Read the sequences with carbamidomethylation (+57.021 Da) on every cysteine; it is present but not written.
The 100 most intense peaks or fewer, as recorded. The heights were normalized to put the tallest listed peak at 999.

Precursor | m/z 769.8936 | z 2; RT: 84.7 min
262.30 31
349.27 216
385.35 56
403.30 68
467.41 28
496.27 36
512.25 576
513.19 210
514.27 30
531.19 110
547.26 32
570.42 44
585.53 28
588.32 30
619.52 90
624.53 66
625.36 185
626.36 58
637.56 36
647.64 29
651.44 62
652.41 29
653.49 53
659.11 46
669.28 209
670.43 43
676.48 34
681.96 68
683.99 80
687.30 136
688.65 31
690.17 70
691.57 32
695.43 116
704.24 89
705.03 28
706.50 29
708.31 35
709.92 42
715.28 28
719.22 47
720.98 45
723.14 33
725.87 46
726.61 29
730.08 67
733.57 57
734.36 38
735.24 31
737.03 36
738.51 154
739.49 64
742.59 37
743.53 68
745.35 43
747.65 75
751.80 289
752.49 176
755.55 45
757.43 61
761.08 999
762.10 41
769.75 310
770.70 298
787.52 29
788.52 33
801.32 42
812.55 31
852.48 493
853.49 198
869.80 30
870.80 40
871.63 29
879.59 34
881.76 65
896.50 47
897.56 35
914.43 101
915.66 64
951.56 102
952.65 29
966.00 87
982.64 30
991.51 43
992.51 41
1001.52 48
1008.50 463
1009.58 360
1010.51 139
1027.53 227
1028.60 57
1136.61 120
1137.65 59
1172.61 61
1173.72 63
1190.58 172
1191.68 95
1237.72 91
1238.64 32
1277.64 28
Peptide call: ATETQGVNLLYSSR
Chance of being right: 99%
Next best: nothing close
Chemical formula: C65H107N19O24 | Calculated monoisotopic mass: 1537.7736 Da | Precursor error: -0.6 ppm | Matched intensity: 59% | Bond coverage: 11 of 13 | Observed mass: 1537.773 Da | Order not fixed by the main ion series: A1-T2, S13-R14
Assignments:
262.30: y2
349.27: y3
512.25: y4
625.36: y5
738.51: y6
852.48: y7
951.56: y8
1008.50: y9
1136.61: y10
1237.72: y11
619.52: y11^2
683.99: y12^2
403.30: b4
531.19: b5
588.32: b6
687.30: b7
801.32: b8
914.43: b9
1027.53: b10
1190.58: b11
1277.64: b12
991.51: y9-17
669.28: b7-18
896.50: b9-18
1172.61: b11-18
761.08: precursor-18^2
626.36: y5 13C
739.49: y6 13C
853.49: y7 13C
952.65: y8 13C
1009.58: y9 13C
1028.60: b10 13C
1137.65: y10 13C
1191.68: b11 13C
1238.64: y11 13C

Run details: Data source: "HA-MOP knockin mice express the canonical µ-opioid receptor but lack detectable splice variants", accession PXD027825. The sample originates from Mus musculus. Recorded for this sample: material: brain HA immunoprecipitate, HA-MOP gel band; genotype: HA-MOP knock-in (HA-tagged Oprm1); treatment: fentanyl; dose: 300 µg/kg i.p; time: 15 min; extract: anti-HA immunoprecipitation, in-gel tryptic digest. Digestion enzyme: trypsin. The peptide ions were fragmented by CID; the mass spectrometer was LTQ Orbitrap Velos. Fragments were measured at unit resolution, so match them within 0.5 m/z.